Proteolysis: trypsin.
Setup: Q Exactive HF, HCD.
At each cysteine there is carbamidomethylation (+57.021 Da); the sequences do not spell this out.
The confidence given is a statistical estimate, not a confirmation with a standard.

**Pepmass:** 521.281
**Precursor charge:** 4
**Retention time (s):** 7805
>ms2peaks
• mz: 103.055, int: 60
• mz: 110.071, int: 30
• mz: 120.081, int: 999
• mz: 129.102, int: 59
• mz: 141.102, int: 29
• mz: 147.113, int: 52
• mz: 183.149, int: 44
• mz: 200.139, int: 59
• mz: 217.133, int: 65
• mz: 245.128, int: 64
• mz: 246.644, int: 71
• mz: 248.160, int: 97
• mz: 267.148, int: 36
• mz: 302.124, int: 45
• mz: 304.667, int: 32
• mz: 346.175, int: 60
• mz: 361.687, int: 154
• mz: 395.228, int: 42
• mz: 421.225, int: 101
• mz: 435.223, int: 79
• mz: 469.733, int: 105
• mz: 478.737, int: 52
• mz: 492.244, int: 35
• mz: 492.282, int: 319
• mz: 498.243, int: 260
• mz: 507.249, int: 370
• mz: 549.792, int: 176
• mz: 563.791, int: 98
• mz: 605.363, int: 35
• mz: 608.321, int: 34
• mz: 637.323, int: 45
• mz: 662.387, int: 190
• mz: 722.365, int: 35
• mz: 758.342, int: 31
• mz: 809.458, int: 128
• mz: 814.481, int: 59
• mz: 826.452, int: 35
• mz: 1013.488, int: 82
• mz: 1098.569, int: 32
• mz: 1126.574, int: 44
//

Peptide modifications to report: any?
None.

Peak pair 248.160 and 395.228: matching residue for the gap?
The spacing of 147.068 matches phenylalanine (F), whose residue mass is 147.068.

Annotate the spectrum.
  147.11 y(1)
  248.16 y(2)
  395.23 y(3)
  492.28 y(4)
  246.64 y(4)++
  605.36 y(5)
  662.39 y(6)
  809.46 y(7)
  608.32 b(5)
  304.67 b(5)++
  722.37 b(6)
  361.69 b(6)++
  435.22 b(7)++
  478.74 b(8)++
  1013.49 b(9)
  507.25 b(9)++
  1126.57 b(10)
  563.79 b(10)++
  637.32 b(11)++
  129.10 y(1)-H2O
  469.73 b(8)-H2O++
  498.24 b(9)-H2O++
  217.13 PF-CO internal
  245.13 PF internal
  346.18 PFT internal
  110.07 imm H
  120.08 imm F

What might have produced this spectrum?
RTVHNNFSGLFFGLPFTK
Chance of being right: 0.99
Not ruled out: none found

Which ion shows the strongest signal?
Peak at m/z 120.081, assigned imm F: the immonium ion of phenylalanine.

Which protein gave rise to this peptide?
Rhodanese-like domain-containing protein 9, chloroplastic (STR9, O48529, Arabidopsis thaliana), residues 105 to 122.

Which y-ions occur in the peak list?
y1, y2, y3, y4, y5, y6 and y7.

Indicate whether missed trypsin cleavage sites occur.
The chain stayed uncut after R1, which makes 1.